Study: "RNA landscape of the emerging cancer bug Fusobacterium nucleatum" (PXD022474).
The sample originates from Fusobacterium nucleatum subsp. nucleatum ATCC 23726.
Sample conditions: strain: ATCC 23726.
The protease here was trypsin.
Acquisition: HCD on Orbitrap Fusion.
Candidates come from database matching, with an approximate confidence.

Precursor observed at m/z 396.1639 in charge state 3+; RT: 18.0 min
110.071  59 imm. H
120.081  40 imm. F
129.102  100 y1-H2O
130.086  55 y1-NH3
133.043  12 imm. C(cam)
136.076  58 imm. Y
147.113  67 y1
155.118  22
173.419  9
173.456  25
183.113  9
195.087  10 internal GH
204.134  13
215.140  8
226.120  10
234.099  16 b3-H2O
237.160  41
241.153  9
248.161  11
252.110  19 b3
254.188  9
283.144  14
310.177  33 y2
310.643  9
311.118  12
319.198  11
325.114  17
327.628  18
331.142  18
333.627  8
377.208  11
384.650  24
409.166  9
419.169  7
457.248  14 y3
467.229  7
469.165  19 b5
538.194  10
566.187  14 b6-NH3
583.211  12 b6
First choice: GGHC[Carbamidomethyl]GNM[Oxidation]FYK
Est. probability: 99%
Modified residues: carbamidomethylation on C4 and oxidation on M7; Molecular formula: C50H71N15O15S2; Mass error: +0.3 ppm; Share of listed intensity explained: 61%; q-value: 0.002; Organism: Fusobacterium nucleatum; Observed mass: 1185.470 Da